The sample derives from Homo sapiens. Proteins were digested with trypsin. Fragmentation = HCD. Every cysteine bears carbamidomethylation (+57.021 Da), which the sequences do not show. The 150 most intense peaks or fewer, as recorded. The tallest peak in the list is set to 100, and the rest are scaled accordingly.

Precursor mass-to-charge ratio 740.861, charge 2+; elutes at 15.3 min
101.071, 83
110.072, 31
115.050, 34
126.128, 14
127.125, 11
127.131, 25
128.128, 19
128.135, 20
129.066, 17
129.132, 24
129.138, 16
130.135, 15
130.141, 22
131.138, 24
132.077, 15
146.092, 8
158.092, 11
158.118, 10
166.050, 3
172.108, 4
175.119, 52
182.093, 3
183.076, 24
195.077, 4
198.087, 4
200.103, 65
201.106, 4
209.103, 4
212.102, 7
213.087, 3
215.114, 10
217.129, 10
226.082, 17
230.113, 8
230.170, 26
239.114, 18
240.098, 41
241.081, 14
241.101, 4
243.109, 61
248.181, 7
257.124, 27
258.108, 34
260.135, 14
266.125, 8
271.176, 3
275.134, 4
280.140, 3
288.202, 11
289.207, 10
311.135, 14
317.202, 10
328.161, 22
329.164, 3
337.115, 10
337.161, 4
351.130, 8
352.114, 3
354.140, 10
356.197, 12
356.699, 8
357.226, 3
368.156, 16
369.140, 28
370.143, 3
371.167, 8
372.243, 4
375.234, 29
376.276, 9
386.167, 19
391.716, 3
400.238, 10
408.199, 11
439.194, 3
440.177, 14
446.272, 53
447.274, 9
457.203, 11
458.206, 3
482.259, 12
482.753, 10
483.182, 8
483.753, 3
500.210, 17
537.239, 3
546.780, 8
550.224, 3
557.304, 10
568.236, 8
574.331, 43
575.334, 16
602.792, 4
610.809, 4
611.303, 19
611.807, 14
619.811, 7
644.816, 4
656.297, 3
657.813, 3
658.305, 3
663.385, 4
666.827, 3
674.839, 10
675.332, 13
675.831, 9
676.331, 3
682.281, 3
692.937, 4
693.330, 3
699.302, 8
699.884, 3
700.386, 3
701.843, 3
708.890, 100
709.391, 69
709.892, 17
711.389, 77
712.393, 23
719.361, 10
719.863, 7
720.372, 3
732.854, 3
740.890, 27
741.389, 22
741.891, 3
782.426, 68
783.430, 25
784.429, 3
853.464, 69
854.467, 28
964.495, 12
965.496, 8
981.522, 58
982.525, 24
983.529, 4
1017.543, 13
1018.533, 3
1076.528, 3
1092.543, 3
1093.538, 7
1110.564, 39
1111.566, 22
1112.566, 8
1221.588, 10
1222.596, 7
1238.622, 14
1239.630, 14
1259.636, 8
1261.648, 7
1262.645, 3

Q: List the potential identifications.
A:
#1 (+43.01)-AQQEQAAHQASLR (90%)

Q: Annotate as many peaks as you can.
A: 101.07 immonium Q, 110.07 immonium H, 115.05 b1, 158.09 y1-NH3, 172.11 QA-CO internal, 175.12 y1, 200.10 QA internal, 201.11 QA internal iso1, 209.10 AH internal, 215.11 a2, 226.08 b2-NH3, 230.11 QE-CO internal, 240.10 QE-H2O internal, 241.10 QE-H2O internal iso1, 243.11 b2, 257.12 QQ internal, 258.11 QE internal, 266.13 HQ internal, 271.18 y2-NH3, 280.14 AAH internal, 288.20 y2, 337.16 AHQ internal, 354.14 b3-NH3, 356.20 y6++, 356.70 y6++ iso1, 357.23 y3-H2O, 368.16 QQE-H2O internal, 371.17 b3, 375.23 y3, 386.17 QQE internal, 391.72 y7++, 408.20 QAAH internal, 446.27 y4, 447.27 y4 iso1, 457.20 QEQA internal, 458.21 QEQA internal iso1, 482.26 y9-H2O++, 482.75 y9-NH3++, 483.18 b4-NH3, 500.21 b4, 546.78 y10-H2O++, 557.30 y5-NH3, 574.33 y5, 575.33 y5 iso1, 610.81 y11-H2O++, 611.30 y11-NH3++, 611.81 y11-NH3++ iso1, 619.81 y11++, 674.84 y12-H2O++, 675.33 y12-NH3++, 675.83 y12-NH3++ iso1, 676.33 y12-NH3++ iso2, 682.28 b6-NH3, 699.30 b6, 711.39 y6, 712.39 y6 iso1, 782.43 y7, 783.43 y7 iso1, 784.43 y7 iso2, 853.46 y8, 854.47 y8 iso1, 964.50 y9-NH3, 965.50 y9-NH3 iso1, 981.52 y9, 982.53 y9 iso1, 983.53 y9 iso2, 1093.54 y10-NH3, 1110.56 y10, 1111.57 y10 iso1, 1112.57 y10 iso2, 1221.59 y11-NH3, 1222.60 y11-NH3 iso1, 1238.62 y11, 1239.63 y11 iso1